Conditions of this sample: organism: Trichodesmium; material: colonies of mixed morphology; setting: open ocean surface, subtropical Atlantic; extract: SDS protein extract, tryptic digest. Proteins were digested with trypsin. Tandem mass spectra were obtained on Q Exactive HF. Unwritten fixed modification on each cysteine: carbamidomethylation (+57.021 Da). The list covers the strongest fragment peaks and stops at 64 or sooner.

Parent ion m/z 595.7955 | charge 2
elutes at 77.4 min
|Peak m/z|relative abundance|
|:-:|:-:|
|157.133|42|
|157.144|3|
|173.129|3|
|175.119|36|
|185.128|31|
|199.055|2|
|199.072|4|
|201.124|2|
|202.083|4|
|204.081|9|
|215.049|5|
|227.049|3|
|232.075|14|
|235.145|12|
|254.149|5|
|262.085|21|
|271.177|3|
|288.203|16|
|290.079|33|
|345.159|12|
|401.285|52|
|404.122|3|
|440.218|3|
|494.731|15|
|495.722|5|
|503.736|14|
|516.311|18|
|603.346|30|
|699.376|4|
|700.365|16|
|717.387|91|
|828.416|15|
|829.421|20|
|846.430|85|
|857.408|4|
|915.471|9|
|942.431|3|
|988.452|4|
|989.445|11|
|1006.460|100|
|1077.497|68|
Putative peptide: LACENTDLVR (prob. 95%)
Modified residues: only the fixed ones; Bond coverage: 6 of 9; Precursor neutral mass: 1189.576 Da
Matched peaks:
mz,ion
157.133,a2
175.119,y1
185.128,b2
204.081,internal AC-CO
232.075,internal AC
262.085,internal CE-CO
290.079,internal CE
345.159,b3
404.122,internal CEN
494.731,y8-H2O²⁺
503.736,y8²⁺
603.346,y5
699.376,y6-H2O
700.365,y6-NH3
717.387,y6
828.416,y7-H2O
846.430,y7
988.452,y8-H2O
1006.460,y8
1077.497,y9